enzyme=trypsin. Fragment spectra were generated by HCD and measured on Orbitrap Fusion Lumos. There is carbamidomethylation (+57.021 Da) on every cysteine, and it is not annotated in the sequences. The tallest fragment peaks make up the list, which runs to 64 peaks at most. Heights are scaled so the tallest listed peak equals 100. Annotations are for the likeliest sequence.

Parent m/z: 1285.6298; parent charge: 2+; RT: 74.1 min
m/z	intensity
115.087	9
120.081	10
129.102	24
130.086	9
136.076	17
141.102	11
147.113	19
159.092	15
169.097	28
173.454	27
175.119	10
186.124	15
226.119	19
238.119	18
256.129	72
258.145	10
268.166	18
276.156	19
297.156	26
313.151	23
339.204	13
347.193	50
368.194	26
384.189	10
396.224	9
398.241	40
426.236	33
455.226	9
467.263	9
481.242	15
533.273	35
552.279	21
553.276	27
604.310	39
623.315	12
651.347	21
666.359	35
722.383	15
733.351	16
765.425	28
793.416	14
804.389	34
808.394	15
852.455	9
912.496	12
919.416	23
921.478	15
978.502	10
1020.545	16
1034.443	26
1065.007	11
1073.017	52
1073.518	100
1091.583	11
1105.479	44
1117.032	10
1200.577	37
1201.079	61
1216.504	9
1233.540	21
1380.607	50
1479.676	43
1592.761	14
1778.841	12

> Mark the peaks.
y1 +K 147.113
y2 +E 276.156
y3 +A 347.193
y4 +W 533.273
y5 +A 604.310
y6 +E 733.351
y7 +A 804.389
y8 +D 919.416
y9 +D 1034.443
y10 +A 1105.479
y11 +Q 1233.540
y12 +F 1380.607
y13 +V 1479.676
y14 +I 1592.761
y21²⁺ 1073.017
y24²⁺ +PAS 1200.577
b3 +GLP 268.166
b4 +A 339.204
b5 +S 426.236
b8 +PGA 651.347
b9 +A 722.383
b10 +A 793.416
b12 +GQ 978.502
b13 +I 1091.583
y1-H2O 129.102
y1-NH3 130.086
y2-H2O 258.145
y11-NH3 1216.504
a5 398.241
a10 765.425
int PA-CO 141.102
int PA 169.097
int PGA 226.119
int PAS-H2O 238.119
int PAS 256.129
int PGAA 297.156
int ASPG 313.151
int PGAAA 368.194
int PASPGA 481.242
Imm-F 120.081
Imm-W 159.092
y21²⁺ iso1 1073.518
y24²⁺ iso1 1201.079

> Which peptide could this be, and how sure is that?
GLPASPGAAAGQIVFQADDAEAWAEK 0.99

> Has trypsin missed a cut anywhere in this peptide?
It has none.

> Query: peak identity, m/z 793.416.
The peak at m/z 793.416 is b10: the first 10 residues (GLPASPGAAA), charge 1+.

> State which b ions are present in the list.
b3, b4, b5, b8, b9, b10, b12 and b13.